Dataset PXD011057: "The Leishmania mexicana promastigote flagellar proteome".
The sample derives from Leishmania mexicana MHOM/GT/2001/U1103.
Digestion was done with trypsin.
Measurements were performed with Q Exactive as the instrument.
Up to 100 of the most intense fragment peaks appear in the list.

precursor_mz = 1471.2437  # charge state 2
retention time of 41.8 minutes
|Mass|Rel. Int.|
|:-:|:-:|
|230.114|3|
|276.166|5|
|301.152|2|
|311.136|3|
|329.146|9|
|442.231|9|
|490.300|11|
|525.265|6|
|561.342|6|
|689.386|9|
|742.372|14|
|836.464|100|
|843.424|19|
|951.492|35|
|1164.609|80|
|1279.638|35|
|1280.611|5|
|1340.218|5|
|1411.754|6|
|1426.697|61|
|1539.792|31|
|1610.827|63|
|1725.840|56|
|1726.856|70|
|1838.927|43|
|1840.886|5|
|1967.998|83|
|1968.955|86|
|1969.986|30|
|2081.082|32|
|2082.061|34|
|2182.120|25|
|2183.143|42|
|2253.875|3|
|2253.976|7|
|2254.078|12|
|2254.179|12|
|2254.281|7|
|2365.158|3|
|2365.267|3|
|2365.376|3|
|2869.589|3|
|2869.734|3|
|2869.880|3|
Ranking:
1) TLSSATQATIEIDALFDNVDFQATITR [0.99]
Elemental formula: C128H205N33O46
Theoretical neutral mass: 2940.4716 Da
Error: +0.4 ppm
Bonds covered: 16 of 26
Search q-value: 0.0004
Protein: Heat shock 70 kDa protein (LMXM_28_2770, E9B099)
Taxon: Leishmania mexicana
Order taken from the database: T1-A8, N18-V19, T24-I25, T26-R27
Annotated peaks: 230.114 (int TQ) | 276.166 (y2) | 301.152 (int ATQ) | 329.146 (int DNV) | 442.231 (b5-18) | 490.300 (y4) | 561.342 (y5) | 689.386 (y6) | 742.372 (b8-18) | 836.464 (y7) | 843.424 (b9-18) | 951.492 (y8) | 1164.609 (y10) | 1279.638 (y11) | 1426.697 (y12) | 1539.792 (y13) | 1610.827 (y14) | 1725.840 (y15) | 1726.856 (y15 M+1) | 1838.927 (y16) | 1967.998 (y17) | 2081.082 (y18) | 2182.120 (y19)